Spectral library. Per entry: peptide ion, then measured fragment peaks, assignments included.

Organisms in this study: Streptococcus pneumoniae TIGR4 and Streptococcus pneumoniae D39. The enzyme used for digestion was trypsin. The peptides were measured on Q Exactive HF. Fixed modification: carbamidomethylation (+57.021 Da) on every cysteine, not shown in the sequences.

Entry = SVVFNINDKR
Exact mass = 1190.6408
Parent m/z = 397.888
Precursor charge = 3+
159.113 / 100 "a2";
120.081 / 72 "immonium F";
303.215 / 39 "y2";
219.148 / 27;
759.404 / 25 "y6";
532.283 / 17 "y4";
187.107 / 16 "b2";
262.119 / 15 "internal FN";
175.118 / 15 "y1";
86.097 / 14 "immonium L/I";
114.091 / 13;
645.365 / 12 "y5";
129.102 / 10;
742.391 / 10 "y6-NH3";
89.061 / 10;
87.055 / 9 "immonium N";
906.475 / 9 "y7";
84.081 / 7 "immonium K-NH3";
454.241 / 7;
436.170 / 6;
223.019 / 6;
361.192 / 6;
312.732 / 5;
221.790 / 5
Confidence: firm